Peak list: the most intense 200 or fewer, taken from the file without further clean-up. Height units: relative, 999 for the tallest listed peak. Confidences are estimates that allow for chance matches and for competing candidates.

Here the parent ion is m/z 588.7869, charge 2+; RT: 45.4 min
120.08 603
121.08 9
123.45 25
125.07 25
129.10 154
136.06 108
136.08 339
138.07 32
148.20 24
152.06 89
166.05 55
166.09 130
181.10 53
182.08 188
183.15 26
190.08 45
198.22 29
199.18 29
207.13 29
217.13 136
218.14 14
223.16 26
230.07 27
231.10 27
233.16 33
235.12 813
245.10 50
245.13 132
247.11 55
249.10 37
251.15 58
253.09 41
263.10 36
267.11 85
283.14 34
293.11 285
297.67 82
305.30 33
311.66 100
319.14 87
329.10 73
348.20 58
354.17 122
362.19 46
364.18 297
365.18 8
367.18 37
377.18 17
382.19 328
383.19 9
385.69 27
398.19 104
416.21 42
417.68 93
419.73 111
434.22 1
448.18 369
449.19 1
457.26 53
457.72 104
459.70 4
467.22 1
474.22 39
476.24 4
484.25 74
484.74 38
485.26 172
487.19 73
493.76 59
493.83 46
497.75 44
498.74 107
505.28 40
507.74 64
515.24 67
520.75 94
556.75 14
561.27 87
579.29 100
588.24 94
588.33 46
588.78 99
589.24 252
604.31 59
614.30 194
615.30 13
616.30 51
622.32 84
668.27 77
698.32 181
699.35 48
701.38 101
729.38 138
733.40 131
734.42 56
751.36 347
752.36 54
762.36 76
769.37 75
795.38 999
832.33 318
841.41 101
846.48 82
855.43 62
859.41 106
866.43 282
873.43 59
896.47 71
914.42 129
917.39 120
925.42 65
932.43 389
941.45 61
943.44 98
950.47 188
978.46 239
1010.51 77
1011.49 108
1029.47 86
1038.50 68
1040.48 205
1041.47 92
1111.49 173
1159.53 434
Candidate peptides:
1. FPHPHIHEY (99%)
Modifications: none; Chemical formula: C57H73N15O13; Calculated mass: 1175.5512 Da; Cleavages seen: 8 of 8; Stretches of unproven order: none
Assigned peaks:
- y(1), 182.08
- y(3), 448.18
- y(4), 561.27
- y(5), 698.32
- y(6), 795.38
- y(6)++, 398.19
- y(7), 932.43
- y(8)++, 515.24
- b(2), 245.13
- b(3), 382.19
- b(5), 616.30
- b(6), 729.38
- b(7), 866.43
- y(2)-H2O, 293.11
- y(7)-H2O, 914.42
- y(7)-H2O++, 457.72
- y(8)-H2O, 1011.49
- b(3)-H2O, 364.18
- a(2), 217.13
- a(6), 701.38
- precursor++, 588.78
- int(PH-CO), 207.13
- int(HI-CO), 223.16
- int(PH), 235.12
- int(HE-H2O), 249.10
- int(HI), 251.15
- int(HE), 267.11
- int(PHI), 348.20
- int(HPHI), 485.26
- int(PHIHE), 614.30
- imm(F), 120.08
- imm(Y), 136.08
- a(2) M+1, 218.14
- b(3)-H2O M+1, 365.18
- b(3) M+1, 383.19
- y(3) M+1, 449.19

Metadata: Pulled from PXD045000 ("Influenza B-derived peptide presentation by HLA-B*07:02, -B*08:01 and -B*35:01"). The sample was prepared from Homo sapiens. The sample: strain: C1R.B*35:01; material: B-lymphoblastoid cells; genotype: transfected with HLA-B*35:01; treatment: uninfected; extract: HLA class I peptides immunopurified with W6/32 antibody; fraction: pool 6. The experiment did not involve protease digestion of the sample. Which instrument? Q Exactive.